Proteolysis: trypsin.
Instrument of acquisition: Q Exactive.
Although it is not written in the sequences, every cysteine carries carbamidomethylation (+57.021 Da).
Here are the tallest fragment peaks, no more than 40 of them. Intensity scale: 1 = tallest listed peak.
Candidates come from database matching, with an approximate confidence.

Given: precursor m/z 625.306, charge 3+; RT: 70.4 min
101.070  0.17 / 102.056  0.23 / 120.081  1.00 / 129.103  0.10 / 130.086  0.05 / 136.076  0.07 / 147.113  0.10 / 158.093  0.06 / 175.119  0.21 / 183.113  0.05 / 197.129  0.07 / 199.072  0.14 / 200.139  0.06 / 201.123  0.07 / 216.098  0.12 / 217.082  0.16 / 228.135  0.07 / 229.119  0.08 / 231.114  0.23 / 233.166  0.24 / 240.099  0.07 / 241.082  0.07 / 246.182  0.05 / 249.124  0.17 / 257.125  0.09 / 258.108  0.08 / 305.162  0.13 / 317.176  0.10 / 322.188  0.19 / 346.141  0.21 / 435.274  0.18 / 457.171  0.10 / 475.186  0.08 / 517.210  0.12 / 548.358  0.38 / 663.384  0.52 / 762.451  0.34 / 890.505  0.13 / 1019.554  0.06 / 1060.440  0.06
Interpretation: EFSEFSQEQVDLIFR (95%)
Theoretical neutral mass: 1872.8894 Da | Share of listed intensity explained: 77% | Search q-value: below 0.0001
Ions assigned: 101.070 imm Q, 102.056 a1, 120.081 imm F, 158.093 y1-NH3, 175.119 y1, 199.072 internal SE-H2O, 200.139 internal QV-CO, 201.123 internal DL-CO, 216.098 internal SQ, 217.082 internal SE, 228.135 internal QV, 229.119 internal DL, 240.099 internal QE-H2O, 249.124 a2, 258.108 internal QE, 305.162 y2-NH3, 322.188 y2, 346.141 b3-H2O, 435.274 y3, 475.186 b4-H2O, 548.358 y4, 663.384 y5, 762.451 y6, 890.505 y7, 1019.554 y8